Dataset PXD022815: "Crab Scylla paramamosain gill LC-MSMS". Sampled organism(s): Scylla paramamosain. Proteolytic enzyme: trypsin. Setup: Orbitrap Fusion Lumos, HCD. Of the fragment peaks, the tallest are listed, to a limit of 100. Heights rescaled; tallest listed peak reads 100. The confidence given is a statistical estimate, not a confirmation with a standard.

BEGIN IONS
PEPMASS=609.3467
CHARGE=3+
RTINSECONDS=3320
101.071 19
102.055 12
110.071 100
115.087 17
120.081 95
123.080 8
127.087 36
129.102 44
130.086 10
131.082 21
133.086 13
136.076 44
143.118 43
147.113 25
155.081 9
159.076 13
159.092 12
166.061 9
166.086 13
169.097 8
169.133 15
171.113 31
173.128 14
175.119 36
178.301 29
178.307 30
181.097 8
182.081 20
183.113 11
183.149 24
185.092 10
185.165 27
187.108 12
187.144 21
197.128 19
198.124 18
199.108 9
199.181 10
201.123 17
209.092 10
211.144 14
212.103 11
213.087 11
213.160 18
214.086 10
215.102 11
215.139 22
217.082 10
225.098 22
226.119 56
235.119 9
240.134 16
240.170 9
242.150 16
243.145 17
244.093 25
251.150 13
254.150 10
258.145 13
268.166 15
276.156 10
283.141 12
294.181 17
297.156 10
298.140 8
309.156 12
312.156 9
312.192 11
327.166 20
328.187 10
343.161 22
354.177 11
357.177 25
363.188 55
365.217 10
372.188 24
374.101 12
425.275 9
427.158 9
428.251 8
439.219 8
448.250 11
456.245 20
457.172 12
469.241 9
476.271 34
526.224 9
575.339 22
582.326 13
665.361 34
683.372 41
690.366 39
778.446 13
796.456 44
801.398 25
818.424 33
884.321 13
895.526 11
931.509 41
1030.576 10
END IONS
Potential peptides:
1. NKEPITLVLQDVLSEK	very strong, 99%
PTMs: none
Formula: C81H140N20O27
Calculated monoisotopic mass: 1825.0197 Da
Explained intensity: 39%
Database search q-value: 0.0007
Protein match: Methyltransferase-like 26 (O3P69_004800, A0AAW0UB60)
Taxon: Scylla paramamosain
Precursor neutral mass: 1825.018 Da
Residues the ladder does not order: N1-K2
Interpreted peaks: 226.119 = b2-NH3; 363.188 = y3; 129.102 = y1-H2O; 796.456 = b7; 931.509 = y8; 683.372 = b6; 690.366 = y6; 476.271 = y4; 665.361 = b6-H2O; 818.424 = y7; 147.113 = y1; 357.177 = int(LQD); 801.398 = y7-NH3; 372.188 = b3; 575.339 = y5; 343.161 = int(QDV); 456.245 = int(VLQD); 101.071 = immonium Q; 243.145 = b2; 294.181 = int(PIT-H2O); 258.145 = y2-H2O; 582.326 = b5; 778.446 = b7-H2O; 102.055 = immonium E; 312.192 = int(PIT); 895.526 = b8; 354.177 = b3-H2O; 276.156 = y2; 1030.576 = y9; 328.187 = int(DVL); 130.086 = y1-NH3; 425.275 = int(PITL); 469.241 = b4